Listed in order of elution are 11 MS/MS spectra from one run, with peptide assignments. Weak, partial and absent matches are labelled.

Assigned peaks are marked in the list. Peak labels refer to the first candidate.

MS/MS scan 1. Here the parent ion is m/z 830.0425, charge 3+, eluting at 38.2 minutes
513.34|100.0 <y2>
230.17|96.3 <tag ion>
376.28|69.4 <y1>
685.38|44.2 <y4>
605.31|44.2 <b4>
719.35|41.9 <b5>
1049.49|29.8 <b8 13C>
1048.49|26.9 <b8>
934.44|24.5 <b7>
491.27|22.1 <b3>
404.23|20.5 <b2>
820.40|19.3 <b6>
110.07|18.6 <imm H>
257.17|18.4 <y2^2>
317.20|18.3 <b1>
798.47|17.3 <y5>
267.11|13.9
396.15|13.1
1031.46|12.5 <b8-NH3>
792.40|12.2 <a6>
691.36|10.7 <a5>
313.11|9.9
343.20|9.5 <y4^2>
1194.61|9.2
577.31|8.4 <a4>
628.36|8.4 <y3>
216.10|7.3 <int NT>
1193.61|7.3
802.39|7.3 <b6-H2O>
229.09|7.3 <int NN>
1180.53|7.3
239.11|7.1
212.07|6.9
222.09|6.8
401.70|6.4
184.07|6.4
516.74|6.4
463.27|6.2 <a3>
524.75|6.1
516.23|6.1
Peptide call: [+229.1629]-SSSNNTNNMT[+79.9663]SNEIGDHK[+229.1629]
Estimated confidence: 50%
Close rivals: [+229.1629]-SSSNNTNNMTS[+79.9663]NEIGDHK[+229.1629] (45%)
The fragments leave the site open.

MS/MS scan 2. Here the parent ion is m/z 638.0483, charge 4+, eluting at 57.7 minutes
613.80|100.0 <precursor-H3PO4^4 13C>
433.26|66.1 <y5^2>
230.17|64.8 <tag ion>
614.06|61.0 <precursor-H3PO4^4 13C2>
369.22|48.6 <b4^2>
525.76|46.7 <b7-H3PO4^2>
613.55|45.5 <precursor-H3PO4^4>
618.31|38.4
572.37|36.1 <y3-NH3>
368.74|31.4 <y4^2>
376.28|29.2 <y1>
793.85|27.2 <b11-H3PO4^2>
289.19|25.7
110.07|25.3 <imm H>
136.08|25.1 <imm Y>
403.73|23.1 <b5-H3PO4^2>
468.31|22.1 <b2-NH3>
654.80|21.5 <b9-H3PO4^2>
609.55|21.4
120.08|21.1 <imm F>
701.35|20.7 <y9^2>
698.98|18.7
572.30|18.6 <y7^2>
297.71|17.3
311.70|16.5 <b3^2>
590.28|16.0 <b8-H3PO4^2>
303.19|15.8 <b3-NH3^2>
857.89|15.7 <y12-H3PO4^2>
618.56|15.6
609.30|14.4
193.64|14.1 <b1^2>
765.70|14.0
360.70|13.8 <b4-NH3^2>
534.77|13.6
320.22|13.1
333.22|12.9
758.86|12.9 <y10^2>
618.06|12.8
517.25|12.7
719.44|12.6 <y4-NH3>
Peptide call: [+229.1629]-RVHDS[+79.9663]EDEEYDEFGRK[+229.1629]
Estimated confidence: 99%

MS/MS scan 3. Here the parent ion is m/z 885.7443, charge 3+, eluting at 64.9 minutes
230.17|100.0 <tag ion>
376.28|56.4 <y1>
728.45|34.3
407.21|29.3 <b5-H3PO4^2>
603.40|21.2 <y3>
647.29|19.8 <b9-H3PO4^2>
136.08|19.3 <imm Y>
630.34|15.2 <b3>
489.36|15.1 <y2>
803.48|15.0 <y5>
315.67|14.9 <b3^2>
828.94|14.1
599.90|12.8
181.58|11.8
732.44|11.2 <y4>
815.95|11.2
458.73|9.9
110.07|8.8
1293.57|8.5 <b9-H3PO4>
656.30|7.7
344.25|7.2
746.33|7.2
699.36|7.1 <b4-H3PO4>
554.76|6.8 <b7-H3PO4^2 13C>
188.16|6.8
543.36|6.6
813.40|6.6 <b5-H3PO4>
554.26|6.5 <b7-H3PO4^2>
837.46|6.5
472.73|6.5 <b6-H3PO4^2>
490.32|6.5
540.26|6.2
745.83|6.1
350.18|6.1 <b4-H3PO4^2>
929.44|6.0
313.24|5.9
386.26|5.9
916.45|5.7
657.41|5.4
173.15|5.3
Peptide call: [+229.1629]-REDS[+79.9663]NMYADQSVM[+15.9949]AENIK[+229.1629]
Estimated confidence: 99%

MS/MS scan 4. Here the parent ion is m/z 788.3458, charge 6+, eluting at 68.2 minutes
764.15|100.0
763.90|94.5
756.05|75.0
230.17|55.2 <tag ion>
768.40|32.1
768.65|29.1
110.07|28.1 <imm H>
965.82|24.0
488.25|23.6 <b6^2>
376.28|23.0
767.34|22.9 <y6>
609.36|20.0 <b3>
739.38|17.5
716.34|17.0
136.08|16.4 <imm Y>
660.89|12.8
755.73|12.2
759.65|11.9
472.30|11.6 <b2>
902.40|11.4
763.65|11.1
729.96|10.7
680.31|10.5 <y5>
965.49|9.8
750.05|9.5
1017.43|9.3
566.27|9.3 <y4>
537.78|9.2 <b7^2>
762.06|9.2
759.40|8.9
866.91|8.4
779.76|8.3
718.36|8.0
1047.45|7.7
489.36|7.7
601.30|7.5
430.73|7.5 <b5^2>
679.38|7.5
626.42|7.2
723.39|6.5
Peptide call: [+229.1629]-IEHHNDVVDQGEHVQHEETSDK[+229.1629]NS[+79.9663]PS[+79.9663]NNYSNYNNR
Estimated confidence: 25%
Close rivals: [+229.1629]-IEHHNDVVDQGEHVQHEETS[+79.9663]DK[+229.1629]NS[+79.9663]PSNNYSNYNNR (10%); [+229.1629]-IEHHNDVVDQGEHVQHEETS[+79.9663]DK[+229.1629]NSPS[+79.9663]NNYSNYNNR (5%)
The fragments leave the site open.

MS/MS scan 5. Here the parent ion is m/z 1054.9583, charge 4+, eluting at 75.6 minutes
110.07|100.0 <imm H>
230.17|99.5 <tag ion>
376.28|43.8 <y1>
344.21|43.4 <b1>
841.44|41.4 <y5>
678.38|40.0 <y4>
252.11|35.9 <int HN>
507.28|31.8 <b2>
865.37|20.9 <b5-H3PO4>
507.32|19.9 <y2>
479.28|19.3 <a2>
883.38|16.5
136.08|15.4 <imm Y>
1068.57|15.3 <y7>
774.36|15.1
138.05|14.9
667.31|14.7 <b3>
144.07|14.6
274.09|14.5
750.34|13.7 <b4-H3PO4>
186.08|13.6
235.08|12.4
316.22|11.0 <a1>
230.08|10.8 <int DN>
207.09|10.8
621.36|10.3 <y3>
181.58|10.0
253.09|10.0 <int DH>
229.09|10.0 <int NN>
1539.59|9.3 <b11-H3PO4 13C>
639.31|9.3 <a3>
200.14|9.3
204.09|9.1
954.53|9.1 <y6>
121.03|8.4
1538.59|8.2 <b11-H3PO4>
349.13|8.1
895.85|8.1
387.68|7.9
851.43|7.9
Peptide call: [+229.1629]-NYC[+57.0215]T[+79.9663]DVDNDDDHNINDNINHNNNVNIYGNMK[+229.1629]
Estimated confidence: 90%

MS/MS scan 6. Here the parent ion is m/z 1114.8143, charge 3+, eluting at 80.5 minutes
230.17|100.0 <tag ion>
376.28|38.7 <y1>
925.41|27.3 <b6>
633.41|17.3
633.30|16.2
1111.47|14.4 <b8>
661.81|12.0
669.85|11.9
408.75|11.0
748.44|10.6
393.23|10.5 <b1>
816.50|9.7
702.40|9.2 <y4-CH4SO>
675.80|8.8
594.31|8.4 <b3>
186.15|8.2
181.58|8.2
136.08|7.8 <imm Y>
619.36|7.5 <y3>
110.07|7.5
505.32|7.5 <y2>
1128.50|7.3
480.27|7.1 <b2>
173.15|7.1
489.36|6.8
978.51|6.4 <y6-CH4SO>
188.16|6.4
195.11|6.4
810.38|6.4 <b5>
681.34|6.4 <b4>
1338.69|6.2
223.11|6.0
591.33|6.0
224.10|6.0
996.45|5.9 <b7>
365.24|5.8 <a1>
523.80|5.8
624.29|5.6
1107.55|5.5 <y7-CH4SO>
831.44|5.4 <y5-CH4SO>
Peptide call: [+229.1629]-YSNSEDADM[+15.9949]VGYES[+79.9663]ANIEFEM[+15.9949]NEK[+229.1629]
Estimated confidence: 45%
Close rivals: [+229.1629]-YSNSEDADM[+15.9949]VGY[+79.9663]ESANIEFEM[+15.9949]NEK[+229.1629] (45%)
The fragments leave the site open.

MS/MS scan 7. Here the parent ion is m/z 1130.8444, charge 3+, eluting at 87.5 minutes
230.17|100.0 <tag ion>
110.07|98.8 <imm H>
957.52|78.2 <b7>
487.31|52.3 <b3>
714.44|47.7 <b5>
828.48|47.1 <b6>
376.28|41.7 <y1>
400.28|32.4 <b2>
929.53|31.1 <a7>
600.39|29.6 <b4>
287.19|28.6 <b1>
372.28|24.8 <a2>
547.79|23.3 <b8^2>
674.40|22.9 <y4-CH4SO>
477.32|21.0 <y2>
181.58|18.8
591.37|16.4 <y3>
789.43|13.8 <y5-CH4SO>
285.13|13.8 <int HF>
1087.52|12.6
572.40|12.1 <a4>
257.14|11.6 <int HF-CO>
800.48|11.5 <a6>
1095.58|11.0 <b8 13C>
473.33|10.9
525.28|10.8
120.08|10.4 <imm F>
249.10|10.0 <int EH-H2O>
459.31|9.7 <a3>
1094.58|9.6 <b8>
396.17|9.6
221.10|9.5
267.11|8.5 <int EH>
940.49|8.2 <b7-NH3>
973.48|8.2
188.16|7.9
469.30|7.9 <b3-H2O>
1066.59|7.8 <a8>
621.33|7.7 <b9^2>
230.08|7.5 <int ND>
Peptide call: [+229.1629]-GISLNNEHFENDTNDVLNS[+79.9663]DDM[+15.9949]NTK[+229.1629]
Estimated confidence: 80%
Close rivals: [+229.1629]-GISLNNEHFENDT[+79.9663]NDVLNSDDM[+15.9949]NTK[+229.1629] (15%)
The fragments leave the site open.

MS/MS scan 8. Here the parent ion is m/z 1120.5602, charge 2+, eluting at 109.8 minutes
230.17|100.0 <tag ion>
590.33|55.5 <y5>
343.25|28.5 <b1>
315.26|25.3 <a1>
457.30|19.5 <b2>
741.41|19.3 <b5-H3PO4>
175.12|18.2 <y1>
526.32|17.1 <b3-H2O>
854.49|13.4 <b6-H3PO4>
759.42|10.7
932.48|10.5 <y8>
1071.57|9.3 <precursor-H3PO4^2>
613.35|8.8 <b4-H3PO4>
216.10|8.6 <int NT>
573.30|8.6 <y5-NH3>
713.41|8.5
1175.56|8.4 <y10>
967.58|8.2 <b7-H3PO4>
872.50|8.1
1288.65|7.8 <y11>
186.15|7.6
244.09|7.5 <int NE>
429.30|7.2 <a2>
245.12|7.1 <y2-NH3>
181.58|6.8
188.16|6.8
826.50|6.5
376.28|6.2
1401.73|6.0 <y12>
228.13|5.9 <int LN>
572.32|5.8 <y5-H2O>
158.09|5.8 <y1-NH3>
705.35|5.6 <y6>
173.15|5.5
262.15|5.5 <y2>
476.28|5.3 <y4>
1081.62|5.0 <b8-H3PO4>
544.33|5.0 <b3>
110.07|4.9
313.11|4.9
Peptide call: [+229.1629]-LNSS[+79.9663]QLLNENLDNTLSR
Estimated confidence: 85%
Close rivals: [+229.1629]-LNS[+79.9663]SQLLNENLDNTLSR (15%)
The fragments leave the site open.

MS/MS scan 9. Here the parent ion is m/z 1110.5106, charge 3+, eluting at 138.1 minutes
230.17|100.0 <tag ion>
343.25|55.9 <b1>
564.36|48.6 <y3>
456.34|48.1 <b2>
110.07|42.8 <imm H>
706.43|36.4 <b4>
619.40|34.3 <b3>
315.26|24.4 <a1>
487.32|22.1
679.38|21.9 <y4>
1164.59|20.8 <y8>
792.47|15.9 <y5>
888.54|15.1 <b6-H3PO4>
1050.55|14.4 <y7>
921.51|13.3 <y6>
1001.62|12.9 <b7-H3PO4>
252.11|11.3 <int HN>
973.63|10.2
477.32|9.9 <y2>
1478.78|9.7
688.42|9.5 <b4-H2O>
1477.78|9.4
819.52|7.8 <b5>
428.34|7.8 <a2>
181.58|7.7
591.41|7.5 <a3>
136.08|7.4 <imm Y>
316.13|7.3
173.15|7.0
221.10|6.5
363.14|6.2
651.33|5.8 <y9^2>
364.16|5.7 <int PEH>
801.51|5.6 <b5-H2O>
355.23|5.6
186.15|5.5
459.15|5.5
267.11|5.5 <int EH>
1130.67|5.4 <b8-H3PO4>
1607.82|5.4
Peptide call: [+229.1629]-LLYSIS[+79.9663]LES[+79.9663]YDEPEHNEELDSK[+229.1629]T
Estimated confidence: 60%
Close rivals: [+229.1629]-LLYSIS[+79.9663]LESY[+79.9663]DEPEHNEELDSK[+229.1629]T (40%)
The fragments leave the site open.

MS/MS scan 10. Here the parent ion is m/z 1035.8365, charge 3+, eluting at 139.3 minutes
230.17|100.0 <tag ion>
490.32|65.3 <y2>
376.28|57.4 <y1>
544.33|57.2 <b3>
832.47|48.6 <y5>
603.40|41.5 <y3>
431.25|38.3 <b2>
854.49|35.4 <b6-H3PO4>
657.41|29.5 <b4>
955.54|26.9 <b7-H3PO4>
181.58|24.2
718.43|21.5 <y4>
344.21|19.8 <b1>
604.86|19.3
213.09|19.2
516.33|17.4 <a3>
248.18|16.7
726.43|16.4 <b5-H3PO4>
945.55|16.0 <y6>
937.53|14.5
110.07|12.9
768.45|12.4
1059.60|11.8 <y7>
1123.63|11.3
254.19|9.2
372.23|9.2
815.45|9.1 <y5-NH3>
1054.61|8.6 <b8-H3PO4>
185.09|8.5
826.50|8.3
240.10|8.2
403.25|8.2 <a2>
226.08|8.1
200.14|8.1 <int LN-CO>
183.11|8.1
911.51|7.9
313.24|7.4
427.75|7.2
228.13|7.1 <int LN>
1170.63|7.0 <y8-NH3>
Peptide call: [+229.1629]-NSILS[+79.9663]QTVS[+79.9663]LNGDAEQNINDINK[+229.1629]
Estimated confidence: 98%

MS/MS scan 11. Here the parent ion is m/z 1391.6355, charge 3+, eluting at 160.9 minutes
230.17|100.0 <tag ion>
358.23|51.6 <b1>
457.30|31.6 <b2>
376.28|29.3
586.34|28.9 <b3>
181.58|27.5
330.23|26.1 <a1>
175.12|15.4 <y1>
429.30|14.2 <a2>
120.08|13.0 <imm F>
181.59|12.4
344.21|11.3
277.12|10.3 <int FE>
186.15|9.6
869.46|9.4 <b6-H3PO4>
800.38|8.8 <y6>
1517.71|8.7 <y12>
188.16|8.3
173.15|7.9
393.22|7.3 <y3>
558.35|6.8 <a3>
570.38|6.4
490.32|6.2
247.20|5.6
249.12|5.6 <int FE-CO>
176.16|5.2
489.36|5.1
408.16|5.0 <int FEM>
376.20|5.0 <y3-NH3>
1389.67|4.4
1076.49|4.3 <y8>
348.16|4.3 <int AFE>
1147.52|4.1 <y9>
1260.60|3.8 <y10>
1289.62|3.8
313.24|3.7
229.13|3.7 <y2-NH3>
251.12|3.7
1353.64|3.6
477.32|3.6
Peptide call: [+229.1629]-QVEVS[+79.9663]DNEEAADK[+229.1629]EEEVTDEQLAFEMFEFAR
Estimated confidence: 70%
Close rivals: [+229.1629]-QVEVSDNEEAADK[+229.1629]EEEVT[+79.9663]DEQLAFEMFEFAR (20%)
The fragments leave the site open.

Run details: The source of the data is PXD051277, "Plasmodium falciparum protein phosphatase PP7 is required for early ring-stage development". The biological source of the sample is Plasmodium falciparum 3D7. Experimental condition: strain: 3D7 DiCre PP7-HA:loxP; material: schizonts (saponin-lysed parasite pellet); medium: RPMI 1640 with Albumax II in human erythrocytes; extract: SMOAC phosphopeptide enrichment, basic reversed-phase fractionation; tmt channels: vehicle (DMSO) vs rapamycin-induced PP7 disruption, 5 each; fraction: fraction 4. Protein cleavage by trypsin. Peptides were fragmented with HCD and the spectra were recorded on Orbitrap Eclipse.